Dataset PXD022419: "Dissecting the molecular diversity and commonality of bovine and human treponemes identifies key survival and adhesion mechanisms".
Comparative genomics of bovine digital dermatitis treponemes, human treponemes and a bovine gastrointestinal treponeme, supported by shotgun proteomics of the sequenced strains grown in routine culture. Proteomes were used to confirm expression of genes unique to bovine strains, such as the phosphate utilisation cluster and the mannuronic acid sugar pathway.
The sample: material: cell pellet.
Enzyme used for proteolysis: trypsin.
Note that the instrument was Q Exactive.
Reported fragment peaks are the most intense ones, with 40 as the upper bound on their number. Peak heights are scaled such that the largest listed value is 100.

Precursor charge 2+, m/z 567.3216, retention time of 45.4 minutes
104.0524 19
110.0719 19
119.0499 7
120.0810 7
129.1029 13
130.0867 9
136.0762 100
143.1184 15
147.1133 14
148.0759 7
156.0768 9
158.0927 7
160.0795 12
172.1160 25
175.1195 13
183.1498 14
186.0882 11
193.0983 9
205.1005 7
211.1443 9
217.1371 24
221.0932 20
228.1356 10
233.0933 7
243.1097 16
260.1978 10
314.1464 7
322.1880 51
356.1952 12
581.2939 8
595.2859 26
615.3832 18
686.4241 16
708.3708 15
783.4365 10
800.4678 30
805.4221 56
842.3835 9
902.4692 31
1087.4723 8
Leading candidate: YGINAGANLLK (confident)
Formula: C51H84N14O15
Monoisotopic mass: 1132.6241 Da
Precursor mass error: +4.0 ppm
Intensity explained: 40%
Protein match: UPF0597 protein HMPREF9195_02031 (HMPREF9195_02031, A0AA87TFR5)
Protein positions: 220-230
Neutral mass: 1132.629 Da
Order taken from the database: Y1-G2, G6-L9
Marked peaks: 129.1029 y1-H2O | 130.0867 y1-NH3 | 136.0762 immonium Y | 147.1133 y1 | 193.0983 a2 | 221.0932 b2 | 243.1097 int. NAG | 260.1978 y2 | 314.1464 int. NAGA | 356.1952 int. GINA | 615.3832 y6 | 686.4241 y7 | 783.4365 y8-NH3 | 800.4678 y8